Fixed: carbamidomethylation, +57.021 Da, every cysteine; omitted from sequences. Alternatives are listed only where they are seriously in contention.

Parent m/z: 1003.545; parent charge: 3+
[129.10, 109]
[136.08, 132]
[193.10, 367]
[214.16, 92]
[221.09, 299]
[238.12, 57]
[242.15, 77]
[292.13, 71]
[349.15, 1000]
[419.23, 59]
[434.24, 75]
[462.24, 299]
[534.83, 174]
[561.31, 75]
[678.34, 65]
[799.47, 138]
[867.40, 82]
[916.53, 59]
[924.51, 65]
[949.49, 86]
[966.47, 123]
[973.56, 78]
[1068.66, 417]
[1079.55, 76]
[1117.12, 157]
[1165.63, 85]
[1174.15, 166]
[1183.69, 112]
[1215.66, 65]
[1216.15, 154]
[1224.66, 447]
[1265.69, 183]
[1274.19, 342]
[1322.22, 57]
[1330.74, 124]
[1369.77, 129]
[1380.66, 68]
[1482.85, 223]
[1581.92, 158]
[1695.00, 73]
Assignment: GYQIVTNGTENHLVLWDLRPLGLTGNK [near certain, 99%]
Formula: C135H214N38O40 | Intensity explained: 91% | Bonds covered: 16 of 26 | Neutral mass: 3007.613 Da | Residues whose order the peaks leave open: G1-Y2, G8-E10, L18-R19, P20-L23, T24-K27
What each peak is: 129.10 [y1-H2O] | 136.08 [Imm-Y] | 193.10 [a2] | 214.16 [QI-CO internal] | 221.09 [b2] | 242.15 [QI internal] | 292.13 [YQ internal] | 349.15 [b3] | 419.23 [y4] | 434.24 [a4] | 462.24 [b4] | 534.83 [y10^2] | 561.31 [b5] | 799.47 [y8] | 916.53 [y16^2] | 973.56 [y17^2] | 1068.66 [y10] | 1117.12 [y20^2] | 1165.63 [y21-NH3^2] | 1174.15 [y21^2] | 1183.69 [y11] | 1215.66 [y22-H2O^2] | 1216.15 [y22-NH3^2] | 1224.66 [y22^2] | 1265.69 [y23-NH3^2] | 1274.19 [y23^2] | 1322.22 [y24-NH3^2] | 1330.74 [y24^2] | 1369.77 [y12] | 1482.85 [y13] | 1581.92 [y14] | 1695.00 [y15]

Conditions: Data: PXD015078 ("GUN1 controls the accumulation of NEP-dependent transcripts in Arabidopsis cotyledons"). This sample is of Arabidopsis thaliana origin. Sample conditions: strain: Col-0; genotype: wild type; material: seedlings (cotyledons); treatment: lincomycin; time: 6 days after sowing; extract: soluble protein fraction. Digestion: trypsin. Instrument: Q Exactive.